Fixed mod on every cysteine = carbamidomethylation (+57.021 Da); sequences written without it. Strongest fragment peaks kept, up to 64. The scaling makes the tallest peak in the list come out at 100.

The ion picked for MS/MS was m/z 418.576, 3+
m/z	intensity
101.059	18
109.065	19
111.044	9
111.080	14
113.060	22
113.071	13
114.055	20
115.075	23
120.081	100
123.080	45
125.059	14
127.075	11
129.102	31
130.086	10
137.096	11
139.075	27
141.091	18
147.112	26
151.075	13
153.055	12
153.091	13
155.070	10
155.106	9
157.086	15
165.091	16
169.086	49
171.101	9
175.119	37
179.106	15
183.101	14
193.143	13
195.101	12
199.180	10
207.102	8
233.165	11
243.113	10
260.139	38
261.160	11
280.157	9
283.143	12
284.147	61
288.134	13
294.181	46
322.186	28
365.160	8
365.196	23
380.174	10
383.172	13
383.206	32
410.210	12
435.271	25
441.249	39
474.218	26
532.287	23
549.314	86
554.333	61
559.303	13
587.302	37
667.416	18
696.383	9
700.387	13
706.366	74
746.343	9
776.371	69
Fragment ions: y1 +K 147.112, y2 +F 294.181, y3 +F 441.249, y4 +L 554.333, y5 +L 667.416, b4 474.218, b5 +I 587.302, b6 +L 700.387, y1-H2O 129.102, y1-NH3 130.086, a5 559.303, immonium F 120.081
Candidate peptides:
* TKEDILLFFK (0.98)
Calculated monoisotopic mass: 1252.7067 Da | Intensity explained: 28% | Backbone bonds with an ion: 6 of 9 | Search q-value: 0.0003 | Precursor neutral mass: 1252.706 Da | Order not shown by the fragments: T1-D4

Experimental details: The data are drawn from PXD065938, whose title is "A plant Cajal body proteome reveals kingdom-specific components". Species: Nicotiana benthamiana. Experimental condition: material: leaf nuclear fractions and isolated Cajal bodies; extract: fluorescence-activated sorted nuclei and particles, crosslink reversed; method: label-free, Orbitrap Exploris 480, top20 HCD; pooled peak list. Proteins were subjected to digestion with trypsin. Processing: isotope clusters collapsed and converted to charge 1; other peaks left as measured.